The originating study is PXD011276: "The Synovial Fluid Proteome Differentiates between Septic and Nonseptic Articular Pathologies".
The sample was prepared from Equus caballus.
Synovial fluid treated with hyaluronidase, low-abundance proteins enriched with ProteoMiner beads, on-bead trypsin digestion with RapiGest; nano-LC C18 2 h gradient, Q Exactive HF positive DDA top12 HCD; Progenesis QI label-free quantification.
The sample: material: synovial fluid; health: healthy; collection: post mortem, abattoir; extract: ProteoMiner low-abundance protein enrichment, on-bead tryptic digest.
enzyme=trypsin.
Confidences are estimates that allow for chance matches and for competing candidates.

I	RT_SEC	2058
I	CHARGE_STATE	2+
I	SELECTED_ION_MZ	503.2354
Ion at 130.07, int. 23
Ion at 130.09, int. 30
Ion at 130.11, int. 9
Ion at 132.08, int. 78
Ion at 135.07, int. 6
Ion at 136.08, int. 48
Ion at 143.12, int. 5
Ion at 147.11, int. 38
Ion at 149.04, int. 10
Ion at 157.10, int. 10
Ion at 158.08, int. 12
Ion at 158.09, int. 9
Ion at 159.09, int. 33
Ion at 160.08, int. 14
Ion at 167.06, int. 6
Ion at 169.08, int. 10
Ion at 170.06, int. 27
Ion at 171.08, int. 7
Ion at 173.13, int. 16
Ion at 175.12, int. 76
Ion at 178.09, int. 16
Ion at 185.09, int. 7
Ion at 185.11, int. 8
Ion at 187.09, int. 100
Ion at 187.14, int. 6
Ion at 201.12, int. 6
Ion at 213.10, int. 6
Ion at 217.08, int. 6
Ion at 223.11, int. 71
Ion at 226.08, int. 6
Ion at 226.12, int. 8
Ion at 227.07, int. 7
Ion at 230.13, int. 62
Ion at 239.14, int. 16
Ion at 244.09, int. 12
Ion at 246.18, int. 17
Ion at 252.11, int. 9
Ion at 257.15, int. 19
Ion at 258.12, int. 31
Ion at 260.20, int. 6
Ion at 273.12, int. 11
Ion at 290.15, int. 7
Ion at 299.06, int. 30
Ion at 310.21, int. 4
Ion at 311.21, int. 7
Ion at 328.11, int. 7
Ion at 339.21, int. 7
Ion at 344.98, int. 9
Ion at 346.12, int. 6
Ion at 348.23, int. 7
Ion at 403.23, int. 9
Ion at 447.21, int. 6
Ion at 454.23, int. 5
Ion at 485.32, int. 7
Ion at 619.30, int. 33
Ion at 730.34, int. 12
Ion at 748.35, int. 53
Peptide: AWEDTLDR (prob. 0.95)
Mods: none
Chemical formula: C43H64N12O16
Error: -0.1 ppm
Intensity explained: 32%
Cleavages seen: 5 of 7
Observed mass: 1004.456 Da
Assignments: 175.12: y1, 290.15: y2, 403.23: y3, 619.30: y5, 748.35: y6, 258.12: b2, 158.09: y1-NH3, 273.12: y2-NH3, 730.34: y6-H2O, 230.13: a2, 328.11: int EDT-H2O, 346.12: int EDT, 159.09: immonium W